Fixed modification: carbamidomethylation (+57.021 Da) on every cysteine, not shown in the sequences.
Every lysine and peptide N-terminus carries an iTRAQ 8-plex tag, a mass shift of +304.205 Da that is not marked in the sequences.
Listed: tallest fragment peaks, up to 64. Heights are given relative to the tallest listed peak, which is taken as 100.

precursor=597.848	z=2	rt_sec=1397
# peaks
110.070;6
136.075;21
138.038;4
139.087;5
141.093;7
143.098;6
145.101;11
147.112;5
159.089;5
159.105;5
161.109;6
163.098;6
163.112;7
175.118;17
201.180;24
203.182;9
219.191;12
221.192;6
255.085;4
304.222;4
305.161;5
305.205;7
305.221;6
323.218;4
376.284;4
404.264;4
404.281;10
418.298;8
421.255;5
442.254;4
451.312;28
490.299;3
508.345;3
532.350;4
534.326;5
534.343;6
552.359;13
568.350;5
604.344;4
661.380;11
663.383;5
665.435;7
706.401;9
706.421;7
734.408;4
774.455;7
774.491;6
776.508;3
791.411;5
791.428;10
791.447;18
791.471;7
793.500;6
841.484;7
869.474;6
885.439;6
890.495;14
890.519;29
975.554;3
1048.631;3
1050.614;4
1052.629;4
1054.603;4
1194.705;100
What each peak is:
175.118 y1 +R
421.255 y3 +VF
534.343 y4 +L
663.383 y5 +E
734.408 y6 +A
791.447 y7 +G
404.281 b1 +V
532.350 b3 +GA
661.380 b4 +E
774.455 b5 +L
305.161 y2-NH3
376.284 a1
Best hit: VGAELVFR
How sure: confident
Intensity explained: 16% | Bond coverage: 6 of 7 | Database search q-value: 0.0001

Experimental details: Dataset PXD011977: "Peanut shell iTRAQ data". The sample analysed here came from Arachis hypogaea. Experimental condition: run type: fraction series; material: shell; extract: high-pH reversed-phase peptide fraction; itraq channels: mixed treatment conditions. The protease used was trypsin. Acquisition instrument: TripleTOF 5600.